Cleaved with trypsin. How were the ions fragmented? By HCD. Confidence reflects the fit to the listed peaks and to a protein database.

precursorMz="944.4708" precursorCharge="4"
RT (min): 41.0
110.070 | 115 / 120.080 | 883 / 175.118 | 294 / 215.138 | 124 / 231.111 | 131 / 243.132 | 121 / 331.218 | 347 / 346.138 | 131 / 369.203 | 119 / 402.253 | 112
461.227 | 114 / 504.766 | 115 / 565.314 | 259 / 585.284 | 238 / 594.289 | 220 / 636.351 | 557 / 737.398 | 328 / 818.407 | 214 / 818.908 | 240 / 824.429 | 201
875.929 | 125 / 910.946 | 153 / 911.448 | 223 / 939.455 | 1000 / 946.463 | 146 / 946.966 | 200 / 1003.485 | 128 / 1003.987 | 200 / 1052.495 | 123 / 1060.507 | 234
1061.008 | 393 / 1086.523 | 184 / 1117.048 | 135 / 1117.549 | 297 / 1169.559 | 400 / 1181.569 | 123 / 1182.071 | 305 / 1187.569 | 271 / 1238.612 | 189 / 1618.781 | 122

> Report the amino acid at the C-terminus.
Arginine, R.

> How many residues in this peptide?
A total of 31 residues.

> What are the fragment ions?
y1: 175.118
y2: 331.218
y7: 946.463
y13++: 818.407
y15++: 910.946
y17++: 1003.485
y18++: 1060.507
y19++: 1117.048
y20++: 1181.569
b2: 402.253
b3: 565.314
b4: 636.351
b5: 737.398
b6: 824.429
b7: 939.455
b8: 1086.523
b9: 1187.569
y13-NH3: 1618.781
b9-H2O: 1169.559
int(TL): 215.138
int(LE): 243.132
Imm-F: 120.080
y13++ iso1: 818.908
y15++ iso1: 911.448
y17++ iso1: 1003.987
y18++ iso1: 1061.008
y19++ iso1: 1117.549
y20++ iso1: 1182.071

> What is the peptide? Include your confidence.
(+229.16)-ATYATSDFTLLELNNAANPAFNLFWAGWDRR
How sure: 99%

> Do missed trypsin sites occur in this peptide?
1, namely after R30.

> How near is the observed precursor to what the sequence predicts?
Compared with the calculated m/z (944.4771), the error amounts to -6.7 ppm.

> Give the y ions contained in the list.
y1, y2, y7, y13, y15, y17, y18, y19 and y20.